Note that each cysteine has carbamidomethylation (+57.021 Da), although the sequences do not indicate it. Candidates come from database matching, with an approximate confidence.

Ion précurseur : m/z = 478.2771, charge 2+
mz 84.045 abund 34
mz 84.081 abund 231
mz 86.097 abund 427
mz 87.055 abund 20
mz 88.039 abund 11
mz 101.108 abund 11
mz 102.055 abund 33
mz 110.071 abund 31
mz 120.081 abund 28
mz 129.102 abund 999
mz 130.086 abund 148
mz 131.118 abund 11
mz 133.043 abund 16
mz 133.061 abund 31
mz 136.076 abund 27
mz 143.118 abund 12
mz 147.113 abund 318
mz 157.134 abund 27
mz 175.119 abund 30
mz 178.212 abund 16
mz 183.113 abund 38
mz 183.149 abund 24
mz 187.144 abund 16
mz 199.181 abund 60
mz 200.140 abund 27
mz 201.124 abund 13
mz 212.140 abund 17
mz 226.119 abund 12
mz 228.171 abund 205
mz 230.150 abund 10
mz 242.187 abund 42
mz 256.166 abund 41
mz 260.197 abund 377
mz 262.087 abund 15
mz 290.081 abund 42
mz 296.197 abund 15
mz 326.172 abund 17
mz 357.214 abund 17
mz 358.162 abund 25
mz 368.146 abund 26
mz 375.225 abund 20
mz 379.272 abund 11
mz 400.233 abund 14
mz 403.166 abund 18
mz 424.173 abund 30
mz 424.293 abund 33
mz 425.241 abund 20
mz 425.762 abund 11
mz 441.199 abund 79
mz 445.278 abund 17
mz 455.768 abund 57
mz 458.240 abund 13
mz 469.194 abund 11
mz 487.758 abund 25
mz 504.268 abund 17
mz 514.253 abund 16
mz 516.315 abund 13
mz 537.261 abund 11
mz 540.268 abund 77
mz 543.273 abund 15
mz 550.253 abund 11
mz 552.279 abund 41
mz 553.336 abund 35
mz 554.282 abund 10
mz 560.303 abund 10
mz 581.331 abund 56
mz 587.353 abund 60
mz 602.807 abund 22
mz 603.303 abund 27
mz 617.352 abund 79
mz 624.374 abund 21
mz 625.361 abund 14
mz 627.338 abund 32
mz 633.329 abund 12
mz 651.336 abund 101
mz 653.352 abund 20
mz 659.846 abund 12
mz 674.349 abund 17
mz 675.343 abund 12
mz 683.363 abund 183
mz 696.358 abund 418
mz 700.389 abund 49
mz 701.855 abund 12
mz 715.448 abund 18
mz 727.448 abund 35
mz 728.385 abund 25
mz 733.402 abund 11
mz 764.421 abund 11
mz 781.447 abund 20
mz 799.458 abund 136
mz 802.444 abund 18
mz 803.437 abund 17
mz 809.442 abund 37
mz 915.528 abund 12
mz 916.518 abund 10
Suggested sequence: (+42.01)-IKAPEN(+0.98)IK - confident, 98%
Modifications: acetylation on the N-terminus and deamidation on N6 | Stretches of unproven order: I1-P4
Peak annotations: 129.102 = y1-H2O, 86.097 = L/I immonium, 696.358 = b6, 260.197 = y2, 147.113 = y1, 84.081 = K-NH3 immonium, 130.086 = y1-NH3, 581.331 = b5, 242.187 = y2-H2O, 809.442 = b7, 553.336 = a5, 84.045 = E-H2O immonium, 102.055 = E immonium, 358.162 = internal-EN(+0.98)I, 781.447 = a7, 375.225 = y3, 504.268 = y4, 357.214 = y3-H2O, 101.108 = K immonium

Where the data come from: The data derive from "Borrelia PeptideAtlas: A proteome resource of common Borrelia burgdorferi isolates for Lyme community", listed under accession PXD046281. Species: Borreliella burgdorferi. Conditions of this sample: run type: fraction series; strain: B31-5A4; extract: total proteome, high pH reversed-phase fractionation; fraction: fraction 1.